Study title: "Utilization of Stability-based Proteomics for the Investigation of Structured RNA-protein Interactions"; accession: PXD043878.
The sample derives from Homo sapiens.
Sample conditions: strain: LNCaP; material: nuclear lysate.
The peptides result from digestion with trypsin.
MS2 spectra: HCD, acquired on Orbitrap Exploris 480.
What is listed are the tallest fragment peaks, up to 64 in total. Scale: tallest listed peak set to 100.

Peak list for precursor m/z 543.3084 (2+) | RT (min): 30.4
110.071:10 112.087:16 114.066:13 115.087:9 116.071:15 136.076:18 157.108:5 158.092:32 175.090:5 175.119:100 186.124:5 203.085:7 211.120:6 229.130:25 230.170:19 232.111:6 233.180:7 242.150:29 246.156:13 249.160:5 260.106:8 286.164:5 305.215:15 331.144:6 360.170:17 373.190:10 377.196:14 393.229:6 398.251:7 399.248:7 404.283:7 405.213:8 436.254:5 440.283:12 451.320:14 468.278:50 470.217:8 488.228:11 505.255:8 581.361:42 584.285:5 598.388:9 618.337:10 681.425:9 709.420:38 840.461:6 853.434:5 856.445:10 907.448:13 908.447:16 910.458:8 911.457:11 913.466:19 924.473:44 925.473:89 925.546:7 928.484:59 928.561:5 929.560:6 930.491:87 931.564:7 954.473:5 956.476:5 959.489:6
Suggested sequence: (tmtpro)-YAAVCVR
Conf.: tentative
Peaks accounted for:
112.09	R-17 immonium
136.08	Y immonium
157.11	y(1)-18
158.09	y(1)-17
175.12	y(1)
242.15	internal AAV
305.22	intact tag
360.17	y(3)-17
373.19	internal AVCV
377.20	y(3)
440.28	a(1)
468.28	b(1)
618.34	y(6)
681.43	a(4)
709.42	b(4)